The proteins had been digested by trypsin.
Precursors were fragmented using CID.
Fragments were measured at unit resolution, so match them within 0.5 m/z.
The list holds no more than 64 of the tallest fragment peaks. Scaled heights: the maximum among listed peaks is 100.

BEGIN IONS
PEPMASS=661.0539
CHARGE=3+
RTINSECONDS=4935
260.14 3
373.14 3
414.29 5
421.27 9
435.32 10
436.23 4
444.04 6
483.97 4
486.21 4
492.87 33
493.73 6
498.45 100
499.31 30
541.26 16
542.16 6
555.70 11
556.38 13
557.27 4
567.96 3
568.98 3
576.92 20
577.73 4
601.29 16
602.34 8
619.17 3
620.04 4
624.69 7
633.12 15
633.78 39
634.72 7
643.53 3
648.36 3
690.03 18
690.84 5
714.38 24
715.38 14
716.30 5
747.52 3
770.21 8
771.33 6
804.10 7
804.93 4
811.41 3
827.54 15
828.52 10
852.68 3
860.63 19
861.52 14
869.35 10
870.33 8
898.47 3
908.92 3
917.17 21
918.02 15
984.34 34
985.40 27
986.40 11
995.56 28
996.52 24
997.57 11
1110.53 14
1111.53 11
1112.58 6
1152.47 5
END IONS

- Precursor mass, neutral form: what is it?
  1980.140 Da, obtained as 3 × (m/z − 1.00728).

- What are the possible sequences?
  * KTALLGTSVLVAILKFC[Carbamidomethyl]F, 99%

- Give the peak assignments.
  {"984.34": "b_10", "492.87": "b_10(2+)", "985.40": "b_10 iso1", "714.38": "y_5", "601.29": "y_4", "827.54": "y_6", "715.38": "y_5 iso1", "1110.53": "y_9", "555.70": "y_9(2+)", "1111.53": "y_9 iso1", "602.34": "y_4 iso1", "414.29": "b_4", "898.47": "y_7"}